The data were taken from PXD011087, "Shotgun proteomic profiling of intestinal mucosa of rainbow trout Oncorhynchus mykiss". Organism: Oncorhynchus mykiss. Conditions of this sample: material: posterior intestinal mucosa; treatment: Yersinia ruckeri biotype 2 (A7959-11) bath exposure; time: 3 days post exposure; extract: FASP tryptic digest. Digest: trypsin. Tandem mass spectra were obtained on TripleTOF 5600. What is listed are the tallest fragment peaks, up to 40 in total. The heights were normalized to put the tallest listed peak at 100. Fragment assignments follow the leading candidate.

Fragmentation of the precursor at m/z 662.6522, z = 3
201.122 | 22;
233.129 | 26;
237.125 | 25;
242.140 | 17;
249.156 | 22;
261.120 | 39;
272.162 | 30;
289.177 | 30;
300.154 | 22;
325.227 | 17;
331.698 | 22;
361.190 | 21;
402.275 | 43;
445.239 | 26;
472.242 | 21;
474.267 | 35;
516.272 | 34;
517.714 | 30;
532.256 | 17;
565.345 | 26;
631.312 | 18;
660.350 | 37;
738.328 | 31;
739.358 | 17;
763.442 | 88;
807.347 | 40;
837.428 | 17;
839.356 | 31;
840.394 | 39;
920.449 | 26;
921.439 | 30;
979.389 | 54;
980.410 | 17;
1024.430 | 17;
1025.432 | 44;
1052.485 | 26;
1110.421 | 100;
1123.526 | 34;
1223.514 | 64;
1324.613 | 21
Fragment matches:
ion	m/z
y2-NH3	201.122
y3-NH3	272.162
y6^2	331.698
y4	402.275
y5	565.345
y7	763.442
b7	807.347
b15-H2O^2	840.394
y16^2	921.439
b9	979.389
b10	1110.421
b11	1223.514
Likeliest peptide: GSFNTHYGDMLTPYLAAK 90%
PTMs: none
Chemical formula: C90H132N22O27S
Mass error: -0.3 ppm
Bonds covered: 8 of 17
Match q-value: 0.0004
Neutral mass: 1984.935 Da
Stretches of unproven order: G1-S2, F3-Y7, G8-D9, L15-K18